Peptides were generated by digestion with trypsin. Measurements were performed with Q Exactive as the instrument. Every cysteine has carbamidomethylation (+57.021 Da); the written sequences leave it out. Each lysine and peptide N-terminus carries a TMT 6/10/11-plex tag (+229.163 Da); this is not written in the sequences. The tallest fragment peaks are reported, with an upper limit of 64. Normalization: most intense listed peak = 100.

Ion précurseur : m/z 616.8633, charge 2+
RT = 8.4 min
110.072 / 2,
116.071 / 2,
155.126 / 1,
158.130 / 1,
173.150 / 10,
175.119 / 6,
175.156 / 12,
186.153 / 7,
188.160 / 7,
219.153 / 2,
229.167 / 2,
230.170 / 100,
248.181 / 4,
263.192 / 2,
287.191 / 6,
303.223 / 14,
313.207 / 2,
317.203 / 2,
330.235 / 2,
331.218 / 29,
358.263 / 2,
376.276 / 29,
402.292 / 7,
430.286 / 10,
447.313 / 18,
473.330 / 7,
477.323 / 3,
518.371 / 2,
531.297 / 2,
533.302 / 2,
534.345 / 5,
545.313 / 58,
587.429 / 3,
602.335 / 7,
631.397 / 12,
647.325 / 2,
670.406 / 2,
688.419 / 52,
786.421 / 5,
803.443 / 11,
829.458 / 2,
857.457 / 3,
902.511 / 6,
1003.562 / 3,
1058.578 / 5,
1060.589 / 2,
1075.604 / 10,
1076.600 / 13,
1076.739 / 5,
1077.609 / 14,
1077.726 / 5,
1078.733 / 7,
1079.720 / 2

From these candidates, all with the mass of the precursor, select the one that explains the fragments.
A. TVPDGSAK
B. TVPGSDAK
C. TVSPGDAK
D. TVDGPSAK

D - TVDGPSAK. In terms of matched b and y ions, the counts are 9 for A, 8 for B, 8 for C and 13 for D.

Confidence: high
Identified fragments:
  376.28 y1 +K
  447.31 y2 +A
  534.35 y3 +S
  631.40 y4 +P
  688.42 y5 +G
  803.44 y6 +D
  902.51 y7 +V
  331.22 b1 +T
  430.29 b2 +V
  545.31 b3 +D
  602.34 b4 +G
  786.42 b6 +PS
  857.46 b7 +A
  358.26 y1-H2O
  670.41 y5-H2O
  303.22 a1
  402.29 a2
  829.46 a7
  230.17 whole tag